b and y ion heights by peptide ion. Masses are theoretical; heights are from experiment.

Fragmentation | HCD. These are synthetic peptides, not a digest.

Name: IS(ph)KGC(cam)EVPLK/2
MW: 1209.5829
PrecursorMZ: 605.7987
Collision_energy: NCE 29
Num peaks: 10
147.113 44 y1
260.197 9 y2
357.250 100 y3
456.318 25 y4
465.758 14 y8^2+
549.257 2 y9^2+
585.361 9 y5
745.391 13 y6
802.413 87 y7
930.508 4 y8

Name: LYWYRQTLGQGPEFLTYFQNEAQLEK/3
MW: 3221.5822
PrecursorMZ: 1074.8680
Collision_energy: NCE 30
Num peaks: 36
147.113 29 y1
276.155 17 y2
277.155 21 b2
389.239 38 y3
463.234 13 b3
506.256 4 b7^2+
517.298 27 y4
553.777 5 y9^2+
588.335 42 y5
635.309 3 y10^2+
655.338 3 b10^2+
683.849 4 b11^2+
717.378 24 y6
732.375 11 b12^2+
782.398 30 b5
796.896 16 b13^2+
831.421 72 y7
870.431 13 b14^2+
910.457 16 b6
959.479 51 y8
977.497 11 b16^2+
1011.505 36 b7
1106.548 100 y9
1124.589 75 b8
1181.610 27 b9
1196.592 4 b19^2+
1253.613 9 b20^2+
1269.611 60 y10
1309.669 77 b10
1353.653 8 b22^2+
1366.690 45 b11
1370.659 86 y11
1474.224 8 b24^2+
1483.743 23 y12
1592.786 14 b13
1630.811 5 y13

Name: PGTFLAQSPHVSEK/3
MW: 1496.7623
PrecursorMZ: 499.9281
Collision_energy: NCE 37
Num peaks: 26
147.113 32 y1
155.081 72 b2
256.129 55 b3
276.155 9 y2
300.161 14 y5^2+
348.687 18 y6^2+
363.187 51 y3
392.203 4 y7^2+
403.198 44 b4
456.233 3 y8^2+
462.256 50 y4
491.751 6 y9^2+
516.282 31 b5
518.764 5 b10^2+
548.293 4 y10^2+
587.319 11 b6
599.315 50 y5
696.367 100 y6
715.377 5 b7
783.400 52 y7
802.409 3 b8
899.462 1 b9
911.458 18 y8
982.495 51 y9
1095.579 15 y10
1242.648 2 y11

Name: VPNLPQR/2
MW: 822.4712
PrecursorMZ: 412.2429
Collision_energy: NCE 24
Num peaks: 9
175.119 2 y1
197.128 5 b2
311.171 2 b3
362.709 100 y6^2+
400.230 20 y3
424.255 3 b4
513.314 7 y4
627.357 18 y5
724.410 12 y6

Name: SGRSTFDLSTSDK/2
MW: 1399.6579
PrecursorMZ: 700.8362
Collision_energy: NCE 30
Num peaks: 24
145.061 2 b2
147.113 47 y1
262.140 35 y2
301.162 10 b3
349.172 43 y3
376.172 5 b7^2+
388.194 2 b4
432.714 6 b8^2+
450.219 28 y4
476.230 5 b9^2+
489.242 2 b5
537.251 32 y5
628.810 5 y11^2+
650.336 55 y6
751.337 100 b7
765.362 5 y7
864.421 37 b8
912.431 7 y8
951.453 25 b9
1013.479 7 y9
1052.501 17 b10
1100.511 10 y10
1139.533 18 b11
1254.560 49 b12